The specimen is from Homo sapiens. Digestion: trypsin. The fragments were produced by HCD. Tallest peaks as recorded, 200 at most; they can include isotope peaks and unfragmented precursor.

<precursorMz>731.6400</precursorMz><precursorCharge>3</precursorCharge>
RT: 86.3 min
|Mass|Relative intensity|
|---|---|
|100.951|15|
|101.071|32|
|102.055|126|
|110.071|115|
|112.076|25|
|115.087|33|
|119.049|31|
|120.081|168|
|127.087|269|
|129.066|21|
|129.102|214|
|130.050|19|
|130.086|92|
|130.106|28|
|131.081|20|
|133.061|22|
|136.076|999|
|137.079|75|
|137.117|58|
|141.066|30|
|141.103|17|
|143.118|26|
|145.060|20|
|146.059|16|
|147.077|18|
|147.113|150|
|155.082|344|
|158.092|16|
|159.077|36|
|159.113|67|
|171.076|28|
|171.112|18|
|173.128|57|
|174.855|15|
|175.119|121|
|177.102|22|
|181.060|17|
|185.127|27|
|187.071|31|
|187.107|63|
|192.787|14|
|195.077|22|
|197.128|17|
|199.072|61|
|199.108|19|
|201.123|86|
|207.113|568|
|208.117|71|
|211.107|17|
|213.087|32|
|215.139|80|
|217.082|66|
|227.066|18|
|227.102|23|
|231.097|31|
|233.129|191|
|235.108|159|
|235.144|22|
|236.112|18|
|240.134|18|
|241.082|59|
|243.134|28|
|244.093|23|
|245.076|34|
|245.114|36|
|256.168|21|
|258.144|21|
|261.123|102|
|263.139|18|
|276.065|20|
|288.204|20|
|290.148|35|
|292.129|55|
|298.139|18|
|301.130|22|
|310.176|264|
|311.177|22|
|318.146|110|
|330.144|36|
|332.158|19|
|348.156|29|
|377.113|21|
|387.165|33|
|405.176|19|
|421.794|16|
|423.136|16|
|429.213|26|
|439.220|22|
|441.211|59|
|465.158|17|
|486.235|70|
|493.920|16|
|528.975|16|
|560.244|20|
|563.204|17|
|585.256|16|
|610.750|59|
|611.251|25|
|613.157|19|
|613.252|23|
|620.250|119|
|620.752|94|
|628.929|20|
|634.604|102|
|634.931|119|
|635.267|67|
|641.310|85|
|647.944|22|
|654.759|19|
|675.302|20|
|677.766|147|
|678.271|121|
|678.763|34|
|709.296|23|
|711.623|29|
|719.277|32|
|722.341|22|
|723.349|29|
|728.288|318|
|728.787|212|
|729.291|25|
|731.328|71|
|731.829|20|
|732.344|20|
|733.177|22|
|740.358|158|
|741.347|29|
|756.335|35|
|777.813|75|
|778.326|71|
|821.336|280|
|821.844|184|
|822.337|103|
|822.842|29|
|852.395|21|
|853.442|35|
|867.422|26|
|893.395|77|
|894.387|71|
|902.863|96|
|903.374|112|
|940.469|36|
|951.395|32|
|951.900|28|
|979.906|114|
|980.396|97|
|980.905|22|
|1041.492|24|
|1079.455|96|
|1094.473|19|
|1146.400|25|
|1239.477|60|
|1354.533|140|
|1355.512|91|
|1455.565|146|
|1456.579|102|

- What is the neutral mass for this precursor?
  By the relation M = (m/z − 1.00728) × 3, M is 2191.898 Da.

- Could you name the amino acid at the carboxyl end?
  K = lysine.

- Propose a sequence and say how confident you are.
  AYGPYSVTN(deam)C(cam)GEHDTTEYK (confidence 99%)

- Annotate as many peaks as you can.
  [(147.113, "y1 +K"), (310.176, "y2 +Y"), (439.220, "y3 +E"), (641.310, "y5 +TT"), (756.335, "y6 +D"), (893.395, "y7 +H"), (1079.455, "y9 +GE"), (1239.477, "y10 +C(cam)"), (620.250, "y10^2"), (1354.533, "y11 +N(deam)"), (677.766, "y11^2"), (1455.565, "y12 +T"), (728.288, "y12^2"), (777.813, "y13^2 +V"), (821.336, "y14^2 +S"), (902.863, "y15^2 +Y"), (951.395, "y16^2 +P"), (634.604, "y16^3"), (979.906, "y17^2 +G"), (235.108, "b2 +AY"), (292.129, "b3 +G"), (719.277, "b13^2"), (129.102, "y1-H2O"), (130.086, "y1-NH3"), (147.077, "y2-NH3^2"), (211.107, "y3-H2O^2"), (207.113, "a2"), (127.087, "int. GP-CO"), (155.082, "int. GP"), (159.077, "int. GE-CO"), (159.113, "int. SV-CO"), (173.128, "int. VT-CO"), (187.071, "int. GE"), (187.107, "int. SV"), (199.072, "int. TN(deam)-H2O"), (201.123, "int. VT"), (213.087, "int. TE-H2O"), (217.082, "int. TN(deam)"), (231.097, "int. TE"), (233.129, "int. PY-CO"), (261.123, "int. PY"), (276.065, "int. N(deam)C(cam)"), (318.146, "int. YGP"), (330.144, "int. PYS-H2O"), (348.156, "int. PYS"), (377.113, "int. TN(deam)C(cam)"), (405.176, "int. GPYS"), (102.055, "imm. E"), (110.071, "imm. H"), (136.076, "imm. Y"), (130.106, "y1-H2O M+1"), (137.079, "imm. Y M+1"), (208.117, "a2 M+1"), (236.112, "b2 M+1"), (311.177, "y2 M+1"), (620.752, "y10^2 M+1"), (678.271, "y11^2 M+1"), (728.787, "y12^2 M+1"), (729.291, "y12^2 M+2"), (821.844, "y14^2 M+1"), (951.900, "y16^2 M+1"), (1456.579, "y12 M+1")]